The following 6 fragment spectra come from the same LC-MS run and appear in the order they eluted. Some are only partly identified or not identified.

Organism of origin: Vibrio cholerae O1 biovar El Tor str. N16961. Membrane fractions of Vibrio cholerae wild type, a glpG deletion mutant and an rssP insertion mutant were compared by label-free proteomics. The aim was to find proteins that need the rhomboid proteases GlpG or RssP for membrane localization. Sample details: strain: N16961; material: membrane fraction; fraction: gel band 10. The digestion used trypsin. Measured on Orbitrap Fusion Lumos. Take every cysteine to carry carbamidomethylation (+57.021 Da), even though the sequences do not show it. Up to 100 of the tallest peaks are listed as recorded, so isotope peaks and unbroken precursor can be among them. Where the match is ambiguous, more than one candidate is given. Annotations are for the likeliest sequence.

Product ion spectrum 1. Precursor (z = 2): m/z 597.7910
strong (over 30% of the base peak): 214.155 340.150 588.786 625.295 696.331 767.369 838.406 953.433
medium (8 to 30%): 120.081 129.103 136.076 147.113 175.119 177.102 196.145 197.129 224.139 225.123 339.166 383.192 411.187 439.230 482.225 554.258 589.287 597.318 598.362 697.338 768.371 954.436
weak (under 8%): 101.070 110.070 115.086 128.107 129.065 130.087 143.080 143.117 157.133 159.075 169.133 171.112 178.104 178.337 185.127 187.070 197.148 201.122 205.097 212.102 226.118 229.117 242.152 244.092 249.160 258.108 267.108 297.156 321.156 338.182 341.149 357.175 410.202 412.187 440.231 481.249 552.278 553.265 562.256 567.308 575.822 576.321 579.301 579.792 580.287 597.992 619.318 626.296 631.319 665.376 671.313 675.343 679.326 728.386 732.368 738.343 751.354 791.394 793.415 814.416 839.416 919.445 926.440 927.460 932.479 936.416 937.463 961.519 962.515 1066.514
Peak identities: 175.119 = y1 +R, 338.182 = y2 +Y, 439.230 = y3 +T, 554.258 = y4 +D, 625.295 = y5 +A, 696.331 = y6 +A, 767.369 = y7 +A, 838.406 = y8 +A, 953.433 = y9 +D, 1066.514 = y10 +I, 242.152 = b2 +QI, 357.175 = b3 +D, 321.156 = y2-NH3, 224.139 = b2-H2O, 225.123 = b2-NH3, 339.166 = b3-H2O, 340.150 = b3-NH3, 410.202 = b4-H2O, 411.187 = b4-NH3, 482.225 = b5-NH3, 552.278 = b6-H2O, 553.265 = b6-NH3, 738.343 = b8-H2O, 101.070 = a1, 214.155 = a2, 588.786 = parent-H2O^2, 115.086 = int. AA-CO, 143.080 = int. AA, 159.075 = int. DA-CO, 187.070 = int. DA, 201.122 = int. ID-CO, 229.117 = int. ID, 258.108 = int. DAA, 136.076 = Imm-Y, 412.187 = b4-NH3 13C, 440.231 = y3 13C, 589.287 = parent-H2O^2 13C, 626.296 = y5 13C, 697.338 = y6 13C, 768.371 = y7 13C, 839.416 = y8 13C, 954.436 = y9 13C
ID: QIDAAAADTYR (0.99)

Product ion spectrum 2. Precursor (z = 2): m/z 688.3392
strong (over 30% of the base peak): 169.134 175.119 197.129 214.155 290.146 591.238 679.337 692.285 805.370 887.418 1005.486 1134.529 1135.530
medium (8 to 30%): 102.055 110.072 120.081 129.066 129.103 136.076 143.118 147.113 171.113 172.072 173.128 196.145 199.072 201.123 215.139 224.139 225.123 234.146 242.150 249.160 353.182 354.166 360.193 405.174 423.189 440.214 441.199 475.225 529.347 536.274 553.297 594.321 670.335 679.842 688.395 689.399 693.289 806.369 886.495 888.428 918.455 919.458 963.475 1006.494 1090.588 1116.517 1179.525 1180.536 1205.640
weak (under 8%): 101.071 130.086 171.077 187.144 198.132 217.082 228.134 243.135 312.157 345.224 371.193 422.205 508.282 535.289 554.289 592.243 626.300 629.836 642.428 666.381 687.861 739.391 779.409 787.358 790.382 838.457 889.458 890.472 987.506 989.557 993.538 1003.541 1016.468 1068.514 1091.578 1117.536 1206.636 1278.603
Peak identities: 175.119 = y1 +R, 290.146 = y2 +D, 405.174 = y3 +D, 591.238 = y5 +GE, 692.285 = y6 +T, 805.370 = y7 +L, 918.455 = y8 +I, 1005.486 = y9 +S, 1134.529 = y10 +E, 242.150 = b2 +QI, 371.193 = b3 +E, 787.358 = y7-H2O, 1116.517 = y10-H2O, 224.139 = b2-H2O, 225.123 = b2-NH3, 353.182 = b3-H2O, 354.166 = b3-NH3, 440.214 = b4-H2O, 441.199 = b4-NH3, 553.297 = b5-H2O, 666.381 = b6-H2O, 1068.514 = b10-H2O, 101.071 = a1, 214.155 = a2, 679.337 = parent-H2O^2, 173.128 = int. SI-CO, 187.144 = int. LT-CO, 197.129 = int. LT-H2O, 199.072 = int. ES-H2O, 201.123 = int. SI, 215.139 = int. LT, 217.082 = int. ES, 243.135 = int. IE, 102.055 = Imm-E, 198.132 = int. LT-H2O 13C, 592.243 = y5 13C, 679.842 = parent-H2O^2 13C, 693.289 = y6 13C, 806.369 = y7 13C, 919.458 = y8 13C, 1006.494 = y9 13C, 1135.530 = y10 13C
ID: QIESILTGEDDR (0.99)

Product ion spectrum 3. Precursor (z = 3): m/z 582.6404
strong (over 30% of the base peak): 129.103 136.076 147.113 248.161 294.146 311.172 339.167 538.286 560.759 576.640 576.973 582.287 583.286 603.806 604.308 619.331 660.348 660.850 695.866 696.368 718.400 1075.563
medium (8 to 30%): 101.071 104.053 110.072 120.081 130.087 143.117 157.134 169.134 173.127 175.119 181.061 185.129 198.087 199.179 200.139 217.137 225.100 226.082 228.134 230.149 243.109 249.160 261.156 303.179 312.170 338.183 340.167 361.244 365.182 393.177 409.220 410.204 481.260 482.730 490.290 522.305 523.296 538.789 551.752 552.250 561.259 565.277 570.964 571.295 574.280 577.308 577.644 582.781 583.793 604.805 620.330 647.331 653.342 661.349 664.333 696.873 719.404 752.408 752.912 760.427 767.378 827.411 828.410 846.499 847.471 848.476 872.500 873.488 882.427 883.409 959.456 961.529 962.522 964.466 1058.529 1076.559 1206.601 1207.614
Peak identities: 147.113 = y1 +K, 248.161 = y2 +T, 361.244 = y3 +L, 490.290 = y4 +E, 619.331 = y5 +E, 718.400 = y6 +V, 846.499 = y7 +K, 961.529 = y8 +D, 481.260 = y8^2, 1075.563 = y9 +N, 538.286 = y9^2, 1206.601 = y10 +M, 603.806 = y10^2, 660.348 = y11^2 +L, 695.866 = y12^2 +A, 752.408 = y13^2 +I, 243.109 = b2 +QN, 129.103 = y1-H2O, 130.087 = y1-NH3, 230.149 = y2-H2O, 1058.529 = y9-NH3, 225.100 = b2-H2O, 226.082 = b2-NH3, 338.183 = b3-H2O, 339.167 = b3-NH3, 409.220 = b4-H2O, 410.204 = b4-NH3, 522.305 = b5-H2O, 653.342 = b6-H2O, 101.071 = a1, 576.640 = parent-H2O^3, 157.134 = int. IA-CO, 185.129 = int. IA, 200.139 = int. NI-CO, 228.134 = int. NI, 104.053 = Imm-M, 340.167 = b3-NH3 13C, 538.789 = y9^2 13C, 576.973 = parent-H2O^3 13C, 577.308 = parent-H2O^3 13C2, 577.644 = parent-H2O^3 13C3, 604.308 = y10^2 13C, 604.805 = y10^2 13C2, 620.330 = y5 13C, 660.850 = y11^2 13C, 661.349 = y11^2 13C2, 696.368 = y12^2 13C, 696.873 = y12^2 13C2, 719.404 = y6 13C, 752.912 = y13^2 13C, 1076.559 = y9 13C, 1207.614 = y10 13C
ID: QNIALMNDKVEELTK (0.99)

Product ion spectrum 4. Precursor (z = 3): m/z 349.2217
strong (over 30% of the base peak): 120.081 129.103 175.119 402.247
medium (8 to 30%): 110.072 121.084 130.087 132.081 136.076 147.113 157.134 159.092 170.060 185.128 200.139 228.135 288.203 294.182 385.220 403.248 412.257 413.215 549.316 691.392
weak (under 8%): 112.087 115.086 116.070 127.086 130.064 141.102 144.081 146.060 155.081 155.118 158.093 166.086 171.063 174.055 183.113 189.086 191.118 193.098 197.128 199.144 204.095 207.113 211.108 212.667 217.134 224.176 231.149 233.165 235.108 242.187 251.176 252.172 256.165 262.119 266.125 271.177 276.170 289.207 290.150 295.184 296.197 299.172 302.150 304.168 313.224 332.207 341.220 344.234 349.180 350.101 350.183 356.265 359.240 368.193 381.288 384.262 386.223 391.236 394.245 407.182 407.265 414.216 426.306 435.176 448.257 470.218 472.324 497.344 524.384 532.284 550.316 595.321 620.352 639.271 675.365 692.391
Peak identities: 175.119 = y1 +R, 402.247 = y3 +LN, 549.316 = y4 +F, 620.352 = y5 +A, 242.187 = b2 +KL, 313.224 = b3 +A, 426.306 = b4 +L, 497.344 = b5 +A, 158.093 = y1-NH3, 385.220 = y3-NH3, 532.284 = y4-NH3, 224.176 = b2-H2O, 296.197 = b3-NH3, 256.165 = int. ALA, 112.087 = Imm-R-NH3, 120.081 = Imm-F, 121.084 = Imm-F 13C, 386.223 = y3-NH3 13C, 403.248 = y3 13C, 550.316 = y4 13C
ID: KLALAFLNR (0.40) or KLALALFNR (0.35)
These differ by one swap of neighbours.

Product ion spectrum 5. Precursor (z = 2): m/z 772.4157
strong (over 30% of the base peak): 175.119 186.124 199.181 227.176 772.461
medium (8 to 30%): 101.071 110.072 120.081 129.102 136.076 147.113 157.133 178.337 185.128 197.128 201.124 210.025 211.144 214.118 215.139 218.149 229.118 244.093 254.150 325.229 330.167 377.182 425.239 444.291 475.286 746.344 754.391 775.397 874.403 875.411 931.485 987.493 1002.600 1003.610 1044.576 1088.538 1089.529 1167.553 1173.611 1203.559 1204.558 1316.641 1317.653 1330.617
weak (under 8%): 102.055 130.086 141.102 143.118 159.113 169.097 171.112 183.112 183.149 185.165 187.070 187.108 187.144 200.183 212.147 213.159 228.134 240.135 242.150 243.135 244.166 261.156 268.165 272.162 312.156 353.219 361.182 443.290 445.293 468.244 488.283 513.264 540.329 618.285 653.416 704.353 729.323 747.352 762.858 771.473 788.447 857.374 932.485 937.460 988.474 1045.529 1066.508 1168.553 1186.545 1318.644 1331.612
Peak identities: 147.113 = y1 +K, 261.156 = y2 +N, 488.283 = y4 +QV, 704.353 = y6 +TD, 775.397 = y7 +A, 931.485 = y9 +GV, 1044.576 = y10 +L, 1173.611 = y11 +E, 185.128 = b2 +AL, 272.162 = b3 +S, 129.102 = y1-H2O, 130.086 = y1-NH3, 254.150 = b3-H2O, 353.219 = b4-H2O, 157.133 = a2, 244.166 = a3, 101.071 = Imm-Q, 102.055 = Imm-E, 932.485 = y9 13C
ID: ALSVELGVATDQVNK (0.90)

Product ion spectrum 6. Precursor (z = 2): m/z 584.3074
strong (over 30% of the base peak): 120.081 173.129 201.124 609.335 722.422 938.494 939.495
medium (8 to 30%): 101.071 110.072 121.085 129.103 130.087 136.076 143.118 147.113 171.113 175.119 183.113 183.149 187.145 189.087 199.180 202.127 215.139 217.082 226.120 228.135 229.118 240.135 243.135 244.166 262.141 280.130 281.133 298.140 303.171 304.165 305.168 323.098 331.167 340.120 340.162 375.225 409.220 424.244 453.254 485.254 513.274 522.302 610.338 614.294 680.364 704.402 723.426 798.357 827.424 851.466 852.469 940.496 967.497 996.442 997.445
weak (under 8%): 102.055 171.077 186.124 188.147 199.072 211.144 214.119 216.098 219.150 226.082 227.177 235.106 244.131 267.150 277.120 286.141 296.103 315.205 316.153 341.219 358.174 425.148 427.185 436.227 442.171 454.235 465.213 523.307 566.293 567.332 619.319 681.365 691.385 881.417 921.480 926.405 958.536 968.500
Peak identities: 147.113 = y1 +K, 465.213 = y4 +CAS, 691.385 = y6 +LI, 967.497 = y8 +FE, 201.124 = b2 +TV, 129.103 = y1-H2O, 130.087 = y1-NH3, 183.113 = b2-H2O, 173.129 = a2, 102.055 = Imm-E, 120.081 = Imm-F, 121.085 = Imm-F 13C, 202.127 = b2 13C, 968.500 = y8 13C
ID: TVFELICASK (0.90)
Probable co-eluting peptide: DLSELSLYAR/2 at m/z 583.81, with 175.119 = y1, 229.118 = b2, 316.153 = b3, 409.220 = y3, 522.302 = y4, 609.335 = y5, 722.422 = y6, 851.466 = y7, 938.494 = y8